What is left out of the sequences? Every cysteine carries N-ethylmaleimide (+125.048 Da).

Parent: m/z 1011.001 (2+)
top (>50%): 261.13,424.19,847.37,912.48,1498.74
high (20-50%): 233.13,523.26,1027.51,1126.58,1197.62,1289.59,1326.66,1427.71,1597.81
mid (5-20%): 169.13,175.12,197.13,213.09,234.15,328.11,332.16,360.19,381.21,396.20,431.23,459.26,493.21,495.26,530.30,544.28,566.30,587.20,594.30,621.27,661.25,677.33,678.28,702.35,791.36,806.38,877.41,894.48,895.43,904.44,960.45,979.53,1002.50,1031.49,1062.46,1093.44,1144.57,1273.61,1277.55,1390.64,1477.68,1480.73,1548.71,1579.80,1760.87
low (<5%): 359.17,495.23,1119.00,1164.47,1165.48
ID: M(ox)LYVATEAVDPLGTYFSK [0.99]
Modifications: oxidation on M1; Chemical formula: C93H141N19O29S; Intensity explained: 71%; Cleavages seen: 13 of 17; Observed mass: 2019.987 Da
Labelled peaks:
234.15  y2
381.21  y3
544.28  y4
702.35  y6
912.48  y8
1027.51  y9
1126.58  y10
1197.62  y11
1326.66  y12
1427.71  y13
1498.74  y14
1597.81  y15
1760.87  y16
261.13  b2
424.19  b3
523.26  b4
594.30  b5
895.43  b8
894.48  y8-18
1480.73  y14-18
1579.80  y15-18
197.13  b2-64
360.19  b3-64
459.26  b4-64
530.30  b5-64
677.33  b6-18
806.38  b7-18
877.41  b8-18
233.13  a2
396.20  a3
495.26  a4
566.30  a5
1002.50  p-17(2+)
213.09  int DP

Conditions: Source species: Drosophila melanogaster. Sample details: strain: S2R+; material: cells; genotype: control knockdown (lacZ dsRNA). Peptides were generated by digestion with trypsin. Instrument used: Q Exactive Plus. Fragmentation used: HCD.